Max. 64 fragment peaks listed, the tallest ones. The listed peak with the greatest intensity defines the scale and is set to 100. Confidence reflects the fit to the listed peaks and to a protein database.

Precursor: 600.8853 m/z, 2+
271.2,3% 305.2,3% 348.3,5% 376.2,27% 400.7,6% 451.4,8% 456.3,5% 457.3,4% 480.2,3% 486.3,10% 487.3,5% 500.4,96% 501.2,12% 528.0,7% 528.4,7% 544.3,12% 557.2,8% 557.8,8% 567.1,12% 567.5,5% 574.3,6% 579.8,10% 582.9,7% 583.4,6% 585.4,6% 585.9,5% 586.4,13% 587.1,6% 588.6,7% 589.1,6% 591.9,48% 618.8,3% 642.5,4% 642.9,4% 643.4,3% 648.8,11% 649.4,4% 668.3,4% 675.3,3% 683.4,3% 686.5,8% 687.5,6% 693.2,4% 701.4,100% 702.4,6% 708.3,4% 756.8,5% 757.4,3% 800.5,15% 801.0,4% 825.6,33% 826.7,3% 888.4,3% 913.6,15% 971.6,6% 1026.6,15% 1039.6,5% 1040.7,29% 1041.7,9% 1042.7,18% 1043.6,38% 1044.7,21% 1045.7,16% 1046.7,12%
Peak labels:
* 271.2 = y2-NH3+
* 348.3 = a1+
* 376.2 = b1+
* 500.4 = y4+
* 501.2 = y4+ isotope
* 586.4 = b3+
* 591.9 = precursor-H2O++
* 683.4 = b4-H2O+
* 701.4 = b4+
* 702.4 = b4+ isotope
* 800.5 = b5+
* 825.6 = y7+
* 826.7 = y7+ isotope
* 913.6 = b6+
* 1026.6 = b7+
What it could be:
1) (tmtpro)-APLDVLIR [very strong, 99%]
Error: -0.2 ppm
Matched intensity: 50%
Cleavages seen: 6 of 7
Source protein: Deoxyuridine 5'-triphosphate nucleotidohydrolase (dut, A0A291QHV0)
Position in protein: 5-12
Organism: Streptomyces formicae
Measured neutral mass: 1199.756 Da
Residues whose order the peaks leave open: P2-L3

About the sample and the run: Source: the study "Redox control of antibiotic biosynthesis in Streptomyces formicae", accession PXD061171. The sample under study is from Streptomyces formicae. Experimental condition: material: whole-cell biomass; medium: SFM agar; time: 5 days growth. Enzyme used for proteolysis: trypsin. Fragmentation by CID; spectra measured on Orbitrap Eclipse. The fragment scans are low resolution (about ±0.5 m/z).